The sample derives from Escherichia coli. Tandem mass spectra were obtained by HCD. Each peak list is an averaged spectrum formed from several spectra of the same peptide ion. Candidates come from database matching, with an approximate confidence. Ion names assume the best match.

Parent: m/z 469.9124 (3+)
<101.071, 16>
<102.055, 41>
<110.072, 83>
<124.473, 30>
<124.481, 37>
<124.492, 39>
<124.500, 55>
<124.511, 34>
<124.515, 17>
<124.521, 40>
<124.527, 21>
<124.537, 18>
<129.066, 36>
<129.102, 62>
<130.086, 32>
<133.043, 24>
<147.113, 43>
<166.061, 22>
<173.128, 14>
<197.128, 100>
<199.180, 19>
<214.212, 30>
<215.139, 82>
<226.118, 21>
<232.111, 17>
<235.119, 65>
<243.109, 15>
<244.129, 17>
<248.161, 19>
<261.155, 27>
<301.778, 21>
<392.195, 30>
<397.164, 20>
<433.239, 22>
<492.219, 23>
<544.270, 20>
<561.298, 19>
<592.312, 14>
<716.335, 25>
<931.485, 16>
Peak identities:
| m/z | ion |
|---|---|
| 110.072 | immonium H |
| 215.139 | a2 |
| 129.102 | y1-H2O |
| 147.113 | y1 |
| 102.055 | a1 |
| 130.086 | y1-NH3 |
| 716.335 | b6-H2O |
| 492.219 | internal PHQE |
| 433.239 | y4 |
| 544.270 | y5-NH3 |
| 561.298 | y5 |
| 248.161 | y2 |
| 931.485 | y8 |
| 101.071 | immonium Q |
Proposed peptide: EIPHQEIQNATK
How sure: 90%
PTMs: none | Molecular formula: C60H98N18O21 | Bonds covered: 5 of 11 | Source protein: Uncharacterized protein YbjX (ybjX, P75829) | Species: Escherichia coli